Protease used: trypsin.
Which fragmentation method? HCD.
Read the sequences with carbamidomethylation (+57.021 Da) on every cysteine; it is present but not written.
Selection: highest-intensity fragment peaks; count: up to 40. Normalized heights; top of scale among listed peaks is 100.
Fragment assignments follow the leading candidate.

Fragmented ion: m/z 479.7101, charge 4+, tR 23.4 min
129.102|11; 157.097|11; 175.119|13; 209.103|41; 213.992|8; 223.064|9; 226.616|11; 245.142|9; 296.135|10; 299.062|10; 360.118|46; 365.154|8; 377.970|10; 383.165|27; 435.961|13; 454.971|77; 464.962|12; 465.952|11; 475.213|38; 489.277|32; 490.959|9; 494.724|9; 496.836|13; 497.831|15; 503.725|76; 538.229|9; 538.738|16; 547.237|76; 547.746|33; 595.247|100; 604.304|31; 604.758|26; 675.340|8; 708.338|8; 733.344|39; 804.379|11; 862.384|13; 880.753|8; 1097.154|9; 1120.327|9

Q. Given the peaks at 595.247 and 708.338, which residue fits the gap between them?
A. Observed difference: 113.091. Matching residue: leucine or isoleucine (L/I). Residue mass: 113.084.

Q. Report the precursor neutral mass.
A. The neutral mass is 1914.811 Da, from (m/z − 1.00728) × 4.

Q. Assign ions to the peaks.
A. 175.119 [y1] | 209.103 [b2] | 245.142 [y4²⁺] | 296.135 [b3] | 365.154 [b4-H2O] | 383.165 [b4] | 475.213 [y8²⁺] | 489.277 [y4] | 494.724 [y9-H2O²⁺] | 503.725 [y9²⁺] | 538.229 [b16³⁺] | 547.237 [y10²⁺] | 595.247 [b6] | 604.304 [y5] | 604.758 [y11²⁺] | 708.338 [b7] | 733.344 [y6] | 862.384 [y7]

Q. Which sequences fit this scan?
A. {"AHSSPDLDSGSEEDGKER": "99%"}